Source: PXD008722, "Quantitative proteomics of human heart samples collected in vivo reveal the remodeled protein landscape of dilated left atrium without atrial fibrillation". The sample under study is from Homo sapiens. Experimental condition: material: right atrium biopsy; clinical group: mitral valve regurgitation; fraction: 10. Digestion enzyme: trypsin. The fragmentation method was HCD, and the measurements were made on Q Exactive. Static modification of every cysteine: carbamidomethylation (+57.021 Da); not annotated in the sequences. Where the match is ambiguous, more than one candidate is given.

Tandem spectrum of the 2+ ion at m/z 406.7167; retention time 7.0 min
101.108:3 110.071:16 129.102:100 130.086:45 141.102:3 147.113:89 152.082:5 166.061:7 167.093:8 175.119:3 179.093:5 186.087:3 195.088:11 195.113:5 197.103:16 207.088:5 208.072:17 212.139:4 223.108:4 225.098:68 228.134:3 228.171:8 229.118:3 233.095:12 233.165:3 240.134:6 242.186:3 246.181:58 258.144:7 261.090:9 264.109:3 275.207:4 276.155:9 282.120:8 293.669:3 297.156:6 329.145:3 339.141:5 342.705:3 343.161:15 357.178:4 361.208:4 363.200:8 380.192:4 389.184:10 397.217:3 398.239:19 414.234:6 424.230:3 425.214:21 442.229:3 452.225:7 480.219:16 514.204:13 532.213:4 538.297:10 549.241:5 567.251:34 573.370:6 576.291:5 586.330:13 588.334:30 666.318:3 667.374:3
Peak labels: y1 +K 147.113, y2 +V 246.181, y3 +D 361.208, y6 +GGI 588.334, y7^2+ +H 363.200, b2 +SH 225.098, b3 +G 282.120, b4 +G 339.141, b5 +I 452.225, b6 +D 567.251, b7 +V 666.318, y1-18 129.102, y1-17 130.086, y2-18 228.171, b2-18 207.088, b3-18 264.109, b6-18 549.241, a2 197.103, a5 424.230, int. HG-28 167.093, int. HG 195.088, int. GGI 228.134, int. ID 229.118, int. GGID 343.161, K immonium 101.108, H immonium 110.071
Ranked matches: {"SHGGIDVK": "99%"}
Modifications: none
Elemental formula: C34H57N11O12
Theoretical neutral mass: 811.4188 Da
Intensity explained: 68%
Bonds covered: 7 of 7
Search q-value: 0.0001
Species: Homo sapiens
Observed mass: 811.419 Da